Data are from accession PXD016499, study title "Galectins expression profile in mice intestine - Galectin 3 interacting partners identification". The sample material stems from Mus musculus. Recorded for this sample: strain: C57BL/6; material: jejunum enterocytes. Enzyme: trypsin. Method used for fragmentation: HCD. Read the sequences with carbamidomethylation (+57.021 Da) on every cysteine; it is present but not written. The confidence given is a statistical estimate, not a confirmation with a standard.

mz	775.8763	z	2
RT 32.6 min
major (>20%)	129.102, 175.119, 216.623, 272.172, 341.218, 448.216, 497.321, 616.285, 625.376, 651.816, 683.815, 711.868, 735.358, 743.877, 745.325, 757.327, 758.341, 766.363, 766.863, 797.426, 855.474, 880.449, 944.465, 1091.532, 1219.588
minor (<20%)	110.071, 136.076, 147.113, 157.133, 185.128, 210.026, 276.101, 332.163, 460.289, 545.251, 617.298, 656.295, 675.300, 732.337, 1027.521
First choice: ALM[Oxidation]QFM[Oxidation]GDQPKPR
Reliability: 99%
Mods: oxidation on M3 and oxidation on M6
Calculated monoisotopic mass: 1549.7381 Da
Precursor error: -0.0 ppm
Share of listed intensity explained: 48%
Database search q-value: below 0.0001
Protein match: Myosin XVB (Myo15b, I7HPW8)
Position in protein: 2608-2620
Protein's organism: Mus musculus
Stretches of unproven order: A1-L2, G7-D8, P10-K11
Ions assigned: 157.133 is a2, 175.119 is y1, 185.128 is b2, 272.172 is y2, 332.163 is b3, 497.321 is y4, 625.376 is y5, 651.816 is y11-64^2, 675.300 is y11-17^2, 683.815 is y11^2, 743.877 is precursor-64^2, 766.863 is precursor-18^2, 797.426 is y7, 944.465 is y8, 1091.532 is y9, 1219.588 is y10